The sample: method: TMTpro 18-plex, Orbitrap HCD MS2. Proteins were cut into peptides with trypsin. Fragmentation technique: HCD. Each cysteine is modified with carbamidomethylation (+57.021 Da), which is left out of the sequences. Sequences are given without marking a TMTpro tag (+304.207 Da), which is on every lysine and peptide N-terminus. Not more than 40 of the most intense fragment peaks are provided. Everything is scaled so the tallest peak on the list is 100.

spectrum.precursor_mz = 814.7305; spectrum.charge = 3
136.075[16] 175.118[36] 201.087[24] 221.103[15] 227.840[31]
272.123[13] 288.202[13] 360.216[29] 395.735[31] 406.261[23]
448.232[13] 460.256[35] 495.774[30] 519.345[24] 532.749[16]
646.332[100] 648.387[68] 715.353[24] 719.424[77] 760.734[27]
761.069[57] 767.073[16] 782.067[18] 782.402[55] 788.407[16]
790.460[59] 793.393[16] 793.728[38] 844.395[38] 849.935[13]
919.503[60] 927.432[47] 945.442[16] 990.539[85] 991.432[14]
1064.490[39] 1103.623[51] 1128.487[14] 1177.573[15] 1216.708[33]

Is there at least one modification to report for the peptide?
Yes (oxidation on M11 and phosphorylation on S13).

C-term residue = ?
The residue is arginine (R).

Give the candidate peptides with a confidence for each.
TIEAAEALLHM[Oxidation]ES[Phospho]PTCLR [confident, 99%]

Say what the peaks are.
175.118 y_1
201.087 EA internal
272.123 EAA internal
288.202 y_2
406.261 b_1
448.232 y_3
519.345 b_2
646.332 y_5
648.387 b_3
715.353 y_6-H3PO4
719.424 b_4
782.067 precursor-H3PO4^3+
790.460 b_5
793.393 precursor-CH4SO^3+
793.728 precursor-CH4SO^3+ 13C
844.395 y_7-H3PO4
849.935 b_13-H3PO4^2+
919.503 b_6
990.539 b_7
991.432 y_8-H3PO4
1103.623 b_8
1128.487 y_9-H3PO4
1216.708 b_9

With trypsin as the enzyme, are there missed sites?
Missed sites: 0.